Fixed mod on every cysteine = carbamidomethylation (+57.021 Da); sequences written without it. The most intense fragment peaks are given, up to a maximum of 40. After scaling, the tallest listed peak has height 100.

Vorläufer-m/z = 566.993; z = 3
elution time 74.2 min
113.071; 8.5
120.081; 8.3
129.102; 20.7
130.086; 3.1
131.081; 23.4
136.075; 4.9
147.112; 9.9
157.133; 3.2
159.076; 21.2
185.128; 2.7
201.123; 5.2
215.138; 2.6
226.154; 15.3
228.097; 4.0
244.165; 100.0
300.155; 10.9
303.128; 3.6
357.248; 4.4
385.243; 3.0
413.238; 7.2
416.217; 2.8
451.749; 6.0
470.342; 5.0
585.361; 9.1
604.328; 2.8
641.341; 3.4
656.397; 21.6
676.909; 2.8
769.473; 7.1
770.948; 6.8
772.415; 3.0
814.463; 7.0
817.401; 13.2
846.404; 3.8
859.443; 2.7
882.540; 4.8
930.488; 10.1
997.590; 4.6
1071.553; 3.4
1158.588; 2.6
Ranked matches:
- ASSTNLKDILADLIPK (high)
Molecular formula: C75H131N19O25; Calculated monoisotopic mass: 1697.9564 Da; Share of listed intensity explained: 82%; Cleavages seen: 11 of 15; Protein: Citrate synthase, mitochondrial (CS, O75390); Residues: 28-43; Order not fixed by the main ion series: S3-T4, N5-K7, D12-L13
Fragment ions:
m/z 244.17: y2
m/z 131.08: a2
m/z 656.40: y6
m/z 159.08: b2
m/z 129.10: y1-H2O
m/z 226.15: y2-H2O
m/z 817.40: b8
m/z 300.16: internal LAD
m/z 930.49: b9
m/z 147.11: y1
m/z 585.36: y5
m/z 413.24: internal DILA
m/z 769.47: y7
m/z 814.46: y15++
m/z 770.95: y14++
m/z 997.59: y9
m/z 357.25: y3
m/z 228.10: b3-H2O
m/z 303.13: internal STN
m/z 157.13: internal LA-CO
m/z 130.09: y1-NH3
m/z 385.24: y7++
m/z 676.91: y12++
m/z 185.13: internal LA

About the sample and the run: Species sampled: Homo sapiens. Experimental condition: material: ejaculated spermatozoa. The method of fragmentation was HCD.